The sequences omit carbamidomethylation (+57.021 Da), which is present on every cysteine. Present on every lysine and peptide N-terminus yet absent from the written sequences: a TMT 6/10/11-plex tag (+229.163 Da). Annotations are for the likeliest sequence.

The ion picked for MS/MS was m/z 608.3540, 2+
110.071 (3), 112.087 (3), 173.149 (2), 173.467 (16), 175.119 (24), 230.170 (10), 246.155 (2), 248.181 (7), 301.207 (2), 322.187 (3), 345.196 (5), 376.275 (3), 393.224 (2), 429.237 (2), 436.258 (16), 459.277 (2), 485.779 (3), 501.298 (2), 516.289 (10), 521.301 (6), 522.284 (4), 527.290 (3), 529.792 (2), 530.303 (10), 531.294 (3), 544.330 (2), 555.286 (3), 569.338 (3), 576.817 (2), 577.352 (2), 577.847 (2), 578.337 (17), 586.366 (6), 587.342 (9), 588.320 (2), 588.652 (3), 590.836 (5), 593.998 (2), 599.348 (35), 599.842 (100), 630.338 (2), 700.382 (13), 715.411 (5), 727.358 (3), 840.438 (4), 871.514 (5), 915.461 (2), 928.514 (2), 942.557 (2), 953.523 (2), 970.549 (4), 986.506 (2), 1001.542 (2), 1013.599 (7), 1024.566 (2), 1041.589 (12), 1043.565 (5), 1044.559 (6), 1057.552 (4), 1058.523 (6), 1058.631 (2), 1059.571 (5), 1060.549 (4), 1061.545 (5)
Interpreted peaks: 175.12: y1+ +R; 246.16: y2+ +A; 586.37: y5+ +NIL; 715.41: y6+ +E; 871.51: y7+ +R; 436.26: y7++; 345.20: b1+ +D; 501.30: b2+ +R; 630.34: b3+ +E; 429.24: b5++ +NI; 970.55: b6+ +L; 485.78: b6++; 1041.59: b7+ +A; 521.30: b7++; 569.34: y5-NH3+; 727.36: b4-NH3+; 840.44: b5-NH3+; 953.52: b6-NH3+; 1024.57: b7-NH3+; 942.56: a6+; 1013.60: a7+; 599.35: precursor-H2O++; 599.84: precursor-NH3++; 112.09: immonium R-NH3; 230.17: cleaved tag
Interpretation: DRENILAR
Certainty: near certain
Mods: only the fixed ones; Formula: C48[13C]4H91N16[15N]O16; Theoretical neutral mass: 1214.6934 Da; Mass error: +0.0 ppm; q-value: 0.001; From protein: 60S ribosomal protein L26-like protein (CTHT_0007360, G0RYN9); Organism: Chaetomium thermophilum; Residues the ladder does not order: N4-I5

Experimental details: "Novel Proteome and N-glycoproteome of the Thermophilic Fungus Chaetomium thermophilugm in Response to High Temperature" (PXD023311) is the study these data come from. Sample source (organism): Thermochaetoides thermophila. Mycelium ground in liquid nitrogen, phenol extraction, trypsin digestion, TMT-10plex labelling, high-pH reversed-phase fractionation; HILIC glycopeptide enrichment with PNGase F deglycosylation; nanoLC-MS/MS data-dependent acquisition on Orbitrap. Sample conditions: strain: CGMCC 3.17990; material: mycelium; medium: CCM medium; time: 3 days growth; temperature: 30, 50 and 55 °C mixed in one TMT set; fraction: 15. Proteins were subjected to digestion with trypsin. Peptides were fragmented with HCD and the spectra were recorded on Q Exactive Plus.